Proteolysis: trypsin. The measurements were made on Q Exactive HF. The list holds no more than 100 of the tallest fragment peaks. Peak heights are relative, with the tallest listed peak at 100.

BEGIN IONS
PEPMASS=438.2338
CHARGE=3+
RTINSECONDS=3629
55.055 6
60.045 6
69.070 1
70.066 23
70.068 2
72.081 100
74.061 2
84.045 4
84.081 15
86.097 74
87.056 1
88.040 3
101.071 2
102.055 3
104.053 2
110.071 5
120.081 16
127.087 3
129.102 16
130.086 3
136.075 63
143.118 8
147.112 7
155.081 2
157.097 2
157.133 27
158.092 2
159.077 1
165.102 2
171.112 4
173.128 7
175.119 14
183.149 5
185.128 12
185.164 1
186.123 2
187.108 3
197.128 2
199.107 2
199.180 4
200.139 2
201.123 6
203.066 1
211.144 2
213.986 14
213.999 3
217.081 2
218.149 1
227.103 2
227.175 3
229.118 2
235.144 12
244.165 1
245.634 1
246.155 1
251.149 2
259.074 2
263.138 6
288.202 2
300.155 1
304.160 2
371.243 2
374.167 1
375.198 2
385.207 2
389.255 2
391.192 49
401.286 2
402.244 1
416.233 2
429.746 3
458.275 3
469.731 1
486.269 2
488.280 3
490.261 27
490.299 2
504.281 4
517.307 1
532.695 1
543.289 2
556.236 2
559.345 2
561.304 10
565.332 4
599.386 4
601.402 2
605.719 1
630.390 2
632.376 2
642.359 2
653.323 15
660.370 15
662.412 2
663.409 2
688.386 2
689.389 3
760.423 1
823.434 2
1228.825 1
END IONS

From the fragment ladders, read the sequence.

The precursor appears at m/z 438.2338 with charge 3+; its neutral mass is 1311.680 Da.

Beginning at water plus a proton (19.018), read the y ions from the C-terminus:
y1 175.119: +156.101 = R
y2 304.160: +129.041 = E
y3 391.192: +87.032 = S
y4 490.261: +99.069 = V
y5 653.323: +163.062 = Y
Whole peptide (MH+) minus the last y ion: 659.36 = residues not identified by this step

With a proton (1.007) as the starting point, the b ladder from the N-terminus reads:
b? 389.255: +388.248 = residues not identified by this step
b? 504.281: +115.026 = D
b? 561.304: +57.023 = G
b? 660.370: +99.066 = V
b? 823.434: +163.064 = Y

That gives <gap 388.248>DGVYVSER; these steps do not settle the rest.

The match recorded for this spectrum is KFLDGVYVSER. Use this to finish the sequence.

388.248 Da is KFL, whose residues add up to 388.247.
The peptide's calculated mass is 1311.682 Da.

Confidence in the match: high
Fragment ions:
- y1, 175.119
- y2, 304.160
- y3, 391.192
- y4, 490.261
- y4++, 245.634
- y5, 653.323
- b3, 389.255
- b4, 504.281
- b5, 561.304
- b6, 660.370
- b7, 823.434
- y1-NH3, 158.092
- y3-NH3, 374.167
- b3-H2O, 371.243
- b3-H2O++, 186.123
- b4-H2O, 486.269
- b5-H2O, 543.289
- b6-H2O, 642.359
- a6, 632.376
- internal GV-CO, 129.102
- internal GV, 157.097
- internal VS, 187.108
- internal LD-CO, 201.123
- internal SE, 217.081
- internal LD, 229.118
- internal VY-CO, 235.144
- internal VY, 263.138
- internal LDGV, 385.207
- imm S, 60.045
- imm V, 72.081
- imm E-H2O, 84.045
- imm K-NH3, 84.081
- imm L/I, 86.097
- imm D, 88.040
- imm E, 102.055
- imm F, 120.081
- imm Y, 136.075